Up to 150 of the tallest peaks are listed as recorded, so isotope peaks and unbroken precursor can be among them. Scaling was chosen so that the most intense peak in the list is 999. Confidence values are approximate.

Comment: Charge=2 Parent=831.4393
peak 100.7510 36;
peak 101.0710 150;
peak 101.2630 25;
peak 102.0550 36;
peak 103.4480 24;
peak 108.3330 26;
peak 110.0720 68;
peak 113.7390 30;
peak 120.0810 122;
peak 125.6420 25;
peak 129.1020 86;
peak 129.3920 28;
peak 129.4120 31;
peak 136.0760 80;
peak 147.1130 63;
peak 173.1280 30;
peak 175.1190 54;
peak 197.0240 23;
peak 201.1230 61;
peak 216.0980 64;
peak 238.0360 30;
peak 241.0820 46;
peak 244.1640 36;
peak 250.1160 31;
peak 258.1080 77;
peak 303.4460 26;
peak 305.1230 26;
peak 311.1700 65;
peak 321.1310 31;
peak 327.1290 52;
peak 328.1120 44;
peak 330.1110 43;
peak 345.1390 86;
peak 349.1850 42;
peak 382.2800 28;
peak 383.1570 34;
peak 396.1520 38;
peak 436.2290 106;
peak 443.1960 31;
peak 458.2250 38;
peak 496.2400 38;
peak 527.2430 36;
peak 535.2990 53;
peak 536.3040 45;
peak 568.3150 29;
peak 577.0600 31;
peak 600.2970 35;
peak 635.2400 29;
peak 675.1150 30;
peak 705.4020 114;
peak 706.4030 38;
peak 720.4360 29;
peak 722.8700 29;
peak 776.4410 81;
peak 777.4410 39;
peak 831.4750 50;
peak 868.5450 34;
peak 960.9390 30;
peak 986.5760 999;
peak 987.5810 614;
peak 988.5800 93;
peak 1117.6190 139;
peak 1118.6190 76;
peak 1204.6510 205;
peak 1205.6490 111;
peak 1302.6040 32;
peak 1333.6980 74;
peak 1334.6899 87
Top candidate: LSQESMPLAGLVFNR
Confidence in the match: high
Modifications: none
Calculated mass: 1660.8607 Da
Bonds covered: 10 of 14
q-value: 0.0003
Organism: Mycobacterium tuberculosis
Residues the ladder does not order: L1-S2, P7-L8, G10-L11, F13-N14
Peak identities: 986.5760 y9 | 987.5810 y9 isotope | 1204.6510 y11 | 101.0710 immonium Q | 1117.6190 y10 | 120.0810 immonium F | 705.4020 y6 | 1205.6490 y11 isotope | 436.2290 y3 | 988.5800 y9 2nd isotope | 1334.6899 y12 isotope | 345.1390 internal SQE | 776.4410 y7 | 258.1080 internal QE | 1118.6190 y10 isotope | 1333.6980 y12 | 311.1700 b3-H2O | 216.0980 internal SQ | 201.1230 b2 | 175.1190 y1 | 535.2990 y4 | 327.1290 internal SQE-H2O | 777.4410 y7 isotope | 458.2250 b4 | 706.4030 y6 isotope | 527.2430 b5-H2O | 102.0550 immonium E | 173.1280 a2 | 722.8700 y13-NH3++

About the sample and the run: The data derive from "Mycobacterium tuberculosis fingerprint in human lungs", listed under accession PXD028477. Organisms in this study: Homo sapiens and Mycobacterium tuberculosis H37Rv. Conditions of this sample: material: exhaled breath condensate; extract: total protein, trypsin digest. Digestion of the proteins employed trypsin. Instrument | Q Exactive HF-X.